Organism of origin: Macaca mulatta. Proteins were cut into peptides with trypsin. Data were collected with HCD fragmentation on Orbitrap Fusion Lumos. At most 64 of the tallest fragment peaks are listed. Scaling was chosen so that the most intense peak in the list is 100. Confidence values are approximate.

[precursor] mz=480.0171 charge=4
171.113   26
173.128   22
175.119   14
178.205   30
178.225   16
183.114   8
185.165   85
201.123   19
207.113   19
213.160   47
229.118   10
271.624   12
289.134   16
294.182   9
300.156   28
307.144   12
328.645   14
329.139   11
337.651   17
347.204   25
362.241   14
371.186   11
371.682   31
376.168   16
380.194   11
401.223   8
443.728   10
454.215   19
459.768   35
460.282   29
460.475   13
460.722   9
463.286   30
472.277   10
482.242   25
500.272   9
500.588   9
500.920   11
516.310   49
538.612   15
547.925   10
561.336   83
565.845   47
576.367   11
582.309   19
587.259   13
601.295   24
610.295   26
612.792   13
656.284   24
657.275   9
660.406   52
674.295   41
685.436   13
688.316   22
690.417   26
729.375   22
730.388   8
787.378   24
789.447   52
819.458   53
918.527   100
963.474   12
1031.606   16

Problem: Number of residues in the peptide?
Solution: Length: 17 residues.

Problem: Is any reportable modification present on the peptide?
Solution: Yes, the peptide is modified: carbamidomethylation on C1.

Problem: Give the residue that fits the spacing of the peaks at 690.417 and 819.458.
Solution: The gap amounts to 129.041; the matching residue is glutamate (E) at residue mass 129.043.

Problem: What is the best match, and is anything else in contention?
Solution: C(+57.02)KSPNSIVIVENLTSKK
Reliability: 0.99

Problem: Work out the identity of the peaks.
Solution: 289.134: b2; 328.645: b6-H2O++; 329.139: b6-NH3++; 337.651: b6++; 362.241: y3; 376.168: b3; 401.223: y7-H2O++; 443.728: b8++; 459.768: y8++; 463.286: y4; 500.272: b9++; 516.310: y9++; 565.845: y10++; 587.259: b5; 656.284: b6-H2O; 674.295: b6; 690.417: y6; 787.378: b7; 819.458: y7; 918.527: y8; 1031.606: y9

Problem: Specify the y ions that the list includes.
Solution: y3, y4, y6, y7, y8, y9 and y10.

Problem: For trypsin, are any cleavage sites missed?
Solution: 2 found, after K2 and K16.

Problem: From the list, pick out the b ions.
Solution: b2, b3, b5, b6, b7, b8 and b9.

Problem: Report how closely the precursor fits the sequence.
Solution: theoretical_mz=480.0173; error=-0.4 ppm.